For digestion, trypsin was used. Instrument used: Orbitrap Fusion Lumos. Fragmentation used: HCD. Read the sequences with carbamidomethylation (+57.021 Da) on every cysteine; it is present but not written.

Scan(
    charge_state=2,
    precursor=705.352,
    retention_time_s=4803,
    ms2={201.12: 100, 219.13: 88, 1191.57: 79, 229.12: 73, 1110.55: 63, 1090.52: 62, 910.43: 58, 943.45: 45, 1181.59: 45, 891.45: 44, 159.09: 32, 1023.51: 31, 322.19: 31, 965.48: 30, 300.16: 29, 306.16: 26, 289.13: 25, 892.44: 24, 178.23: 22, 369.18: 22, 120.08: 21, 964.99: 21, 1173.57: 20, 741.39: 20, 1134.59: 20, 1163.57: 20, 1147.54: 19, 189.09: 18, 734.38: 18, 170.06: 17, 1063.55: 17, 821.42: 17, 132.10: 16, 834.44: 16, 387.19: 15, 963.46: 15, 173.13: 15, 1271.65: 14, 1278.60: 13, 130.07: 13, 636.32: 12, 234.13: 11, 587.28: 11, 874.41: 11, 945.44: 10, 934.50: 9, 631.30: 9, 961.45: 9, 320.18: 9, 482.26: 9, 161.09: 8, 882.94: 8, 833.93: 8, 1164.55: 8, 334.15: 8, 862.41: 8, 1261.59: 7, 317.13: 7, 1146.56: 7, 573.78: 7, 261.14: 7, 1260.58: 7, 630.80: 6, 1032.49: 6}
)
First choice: DLASLGRDDFTSL (99%)
Modified residues: none
Molecular formula: C60H96N16O23
Calculated mass: 1408.6834 Da
Share of listed intensity explained: 60%
Specificity: one end was not made by the enzyme
Identified fragments:
m/z 201.12: a2
m/z 219.13: y2
m/z 1191.57: b11
m/z 229.12: b2
m/z 1110.55: y10
m/z 1090.52: b10
m/z 910.43: y8
m/z 943.45: b9
m/z 1181.59: y11
m/z 1023.51: y9
m/z 300.16: b3
m/z 369.18: b4-H2O
m/z 120.08: imm(F)
m/z 1173.57: b11-H2O
m/z 1163.57: y11-H2O
m/z 189.09: internal-TS
m/z 132.10: y1
m/z 387.19: b4
m/z 1278.60: b12
m/z 587.28: b11-H2O 2+
m/z 631.30: b12-NH3 2+
m/z 320.18: y3
m/z 482.26: b5-H2O
m/z 161.09: internal-TS-CO
m/z 1164.55: y11-NH3
m/z 1261.59: b12-NH3
m/z 1260.58: b12-H2O
m/z 630.80: b12-H2O 2+